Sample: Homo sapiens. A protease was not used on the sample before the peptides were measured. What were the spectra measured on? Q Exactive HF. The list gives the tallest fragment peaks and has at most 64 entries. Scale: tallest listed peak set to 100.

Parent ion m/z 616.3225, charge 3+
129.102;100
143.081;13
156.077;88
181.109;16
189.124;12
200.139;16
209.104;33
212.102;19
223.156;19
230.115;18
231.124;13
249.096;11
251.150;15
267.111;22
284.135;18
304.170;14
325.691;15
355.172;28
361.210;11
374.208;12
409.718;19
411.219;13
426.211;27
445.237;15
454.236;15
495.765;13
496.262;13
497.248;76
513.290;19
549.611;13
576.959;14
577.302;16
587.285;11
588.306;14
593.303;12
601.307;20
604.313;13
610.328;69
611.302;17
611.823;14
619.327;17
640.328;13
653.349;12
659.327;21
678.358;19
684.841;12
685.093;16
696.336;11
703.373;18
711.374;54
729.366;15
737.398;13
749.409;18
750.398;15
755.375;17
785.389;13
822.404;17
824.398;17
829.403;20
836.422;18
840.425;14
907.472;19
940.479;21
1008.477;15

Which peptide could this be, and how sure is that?
* HAAKQAAASATQTIAAAQH, 99%

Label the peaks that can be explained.
156.08 is y1; 497.25 is y5; 610.33 is y6; 711.37 is y7; 209.10 is b2; 355.17 is y3; 426.21 is y4; 267.11 is y2-17; 940.48 is y9; 409.72 is b9-18^2; 678.36 is b7; 212.10 is internal TQ-18; 907.47 is b10; 836.42 is b9; 749.41 is b8; 230.12 is internal TQ; 284.14 is y2; 822.40 is y8-17; 619.33 is b13^2; 200.14 is internal AK; 181.11 is a2; 454.24 is b10^2; 445.24 is b10-18^2; 611.82 is y13-18^2; 304.17 is b6^2; 496.26 is b11-18^2 13C; 495.77 is b11-18^2; 143.08 is internal AA; 411.22 is y8-18^2; 593.30 is y6-17